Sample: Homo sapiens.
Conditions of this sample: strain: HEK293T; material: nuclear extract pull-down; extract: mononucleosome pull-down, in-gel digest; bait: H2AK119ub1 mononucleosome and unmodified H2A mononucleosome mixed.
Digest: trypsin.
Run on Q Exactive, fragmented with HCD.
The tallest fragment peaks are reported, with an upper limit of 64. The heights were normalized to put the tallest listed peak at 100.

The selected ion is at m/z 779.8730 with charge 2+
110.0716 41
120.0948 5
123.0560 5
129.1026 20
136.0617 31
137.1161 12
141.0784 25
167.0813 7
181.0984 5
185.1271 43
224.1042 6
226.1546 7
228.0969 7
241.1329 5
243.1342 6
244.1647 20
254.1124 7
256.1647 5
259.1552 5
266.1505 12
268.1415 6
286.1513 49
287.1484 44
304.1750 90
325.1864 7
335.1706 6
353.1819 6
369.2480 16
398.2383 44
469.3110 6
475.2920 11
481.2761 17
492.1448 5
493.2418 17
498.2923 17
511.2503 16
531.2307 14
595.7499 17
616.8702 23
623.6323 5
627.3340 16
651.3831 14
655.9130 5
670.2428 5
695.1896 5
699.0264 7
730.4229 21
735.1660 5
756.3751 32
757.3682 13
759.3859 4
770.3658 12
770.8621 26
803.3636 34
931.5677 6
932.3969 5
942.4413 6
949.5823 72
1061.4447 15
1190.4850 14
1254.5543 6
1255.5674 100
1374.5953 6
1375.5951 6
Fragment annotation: 185.13 -> y1 | 256.16 -> y2 | 369.25 -> y3 | 498.29 -> y4 | 627.33 -> y5 | 756.38 -> y6 | 942.44 -> y8 | 1255.57 -> y11 | 304.18 -> b2 | 803.36 -> b7 | 932.40 -> b8 | 1061.44 -> b9 | 531.23 -> b9^2 | 1190.49 -> b10 | 595.75 -> b10^2 | 1374.60 -> b12 | 287.15 -> b2-17 | 770.86 -> parent-18^2 | 243.13 -> int(EL) | 110.07 -> imm H | 1375.60 -> b12 M+1
Candidate: HR[Label:13C(6)15N(4)]PSEADEEELAR[Label:13C(6)15N(4)] [high, 99%]
Elemental formula: C50[13C]12H99N13[15N]8O25
Error: +1.8 ppm
Intensity explained: 49%
Bond coverage: 8 of 12
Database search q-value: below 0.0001
Species: Homo sapiens
Observed mass: 1557.731 Da
Order not shown by the fragments: H1-R2, P3-E5, A6-D7